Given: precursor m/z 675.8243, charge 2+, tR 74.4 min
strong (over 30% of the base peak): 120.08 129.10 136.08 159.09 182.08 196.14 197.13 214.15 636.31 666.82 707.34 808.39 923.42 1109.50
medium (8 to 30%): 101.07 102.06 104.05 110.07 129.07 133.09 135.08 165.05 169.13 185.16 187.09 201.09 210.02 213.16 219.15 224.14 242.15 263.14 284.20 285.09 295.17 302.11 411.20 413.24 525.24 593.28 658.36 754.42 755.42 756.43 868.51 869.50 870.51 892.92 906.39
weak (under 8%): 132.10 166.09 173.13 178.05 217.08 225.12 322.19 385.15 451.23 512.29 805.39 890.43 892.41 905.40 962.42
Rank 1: QIWDTAGQERF
Confidence in the match: 70%
Lower-ranked matches: QLWDTAGQERF (confidence 30%)
Mass alone cannot separate the I and L versions.
Fragment annotation (first sequence):
- y9+, 1109.50
- a2+, 214.15
- immonium W, 159.09
- y7+, 808.39
- y8+, 923.42
- y5+, 636.31
- prec-H2O++, 666.82
- y6+, 707.34
- immonium F, 120.08
- b2-H2O+, 224.14
- b2+, 242.15
- internal-AG, 129.07
- immonium E, 102.06
- internal-WD, 302.11
- b3-NH3+, 411.20
- b10++, 593.28
- a1+, 101.07
- b4-H2O+, 525.24
- y8-NH3+, 906.39
- y2+, 322.19
- y1+, 166.09
- y3+, 451.23
- internal-DT, 217.08
- b2-NH3+, 225.12

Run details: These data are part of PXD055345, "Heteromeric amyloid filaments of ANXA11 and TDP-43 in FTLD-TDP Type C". The sample material stems from Homo sapiens. Peptides were generated by digestion with chymotrypsin. MS instrument: Q Exactive Plus | fragmentation: HCD.